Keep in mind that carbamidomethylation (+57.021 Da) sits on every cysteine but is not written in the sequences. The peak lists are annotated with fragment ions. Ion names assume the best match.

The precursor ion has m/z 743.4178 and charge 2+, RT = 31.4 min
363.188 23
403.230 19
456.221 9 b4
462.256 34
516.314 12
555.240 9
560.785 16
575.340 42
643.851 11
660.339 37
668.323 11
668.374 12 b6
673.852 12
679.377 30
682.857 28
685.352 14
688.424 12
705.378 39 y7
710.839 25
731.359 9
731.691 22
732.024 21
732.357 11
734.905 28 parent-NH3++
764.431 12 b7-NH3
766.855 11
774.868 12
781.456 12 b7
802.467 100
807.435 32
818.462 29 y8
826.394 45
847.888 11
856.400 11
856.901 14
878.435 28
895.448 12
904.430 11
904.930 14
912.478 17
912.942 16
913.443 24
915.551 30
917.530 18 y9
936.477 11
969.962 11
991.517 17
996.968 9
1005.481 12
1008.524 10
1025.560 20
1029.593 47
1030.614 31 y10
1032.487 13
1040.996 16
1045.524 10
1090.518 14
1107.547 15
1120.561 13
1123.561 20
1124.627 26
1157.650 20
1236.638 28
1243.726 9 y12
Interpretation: NQNVLVLGTEGTIK 0.90
PTMs: none | Monoisotopic mass: 1484.8199 Da | Error: +0.8 ppm | Intensity explained: 15% | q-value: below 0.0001 | Species: Staphylococcus aureus | Residues whose order the peaks leave open: N1-Q2, N3-V4, G8-K14

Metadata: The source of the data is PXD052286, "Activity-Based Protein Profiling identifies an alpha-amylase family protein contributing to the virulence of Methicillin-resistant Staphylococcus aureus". The biological source of the sample is Staphylococcus aureus. Experimental condition: strain: USA300 JE2; material: cells; medium: tryptic soy agar with 100 mM MgCl2; time: 24 h growth; extract: streptavidin enrichment of probe-labelled proteins. Digestion protease: trypsin. MS/MS on LTQ Orbitrap, fragmentation by CID.